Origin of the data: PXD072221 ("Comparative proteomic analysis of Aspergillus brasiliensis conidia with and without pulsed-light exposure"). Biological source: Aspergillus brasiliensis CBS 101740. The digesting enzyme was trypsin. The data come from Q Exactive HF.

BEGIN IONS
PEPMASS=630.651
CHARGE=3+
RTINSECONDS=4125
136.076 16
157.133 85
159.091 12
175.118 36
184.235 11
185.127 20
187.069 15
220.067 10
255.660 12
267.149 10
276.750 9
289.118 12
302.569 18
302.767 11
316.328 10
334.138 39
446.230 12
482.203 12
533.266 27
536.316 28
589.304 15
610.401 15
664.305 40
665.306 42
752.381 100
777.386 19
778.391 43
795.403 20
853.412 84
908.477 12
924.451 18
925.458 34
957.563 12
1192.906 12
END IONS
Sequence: ALSDYRFELGSDTFIR
ID confidence: probable, 90%
Formula: C85H128N22O27
Calculated mass: 1888.9319 Da
Matched intensity: 50%
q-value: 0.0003
Source protein: DM2 domain-containing protein (ASPBRDRAFT_155725, A0A1L9UG55)
Taxon: Aspergillus brasiliensis
Precursor neutral mass: 1888.931 Da
Residues the ladder does not order: A1-L2, S3-D4, Y5-F7, G10-D12, T13-I15
Explained peaks:
- immonium Y, 136.076
- a2, 157.133
- y1, 175.118
- b2, 185.127
- y8-NH3++, 446.230
- y4, 536.316
- y12++, 752.381
- y7-H2O, 777.386
- y7, 795.403
- b7, 853.412
- y8, 908.477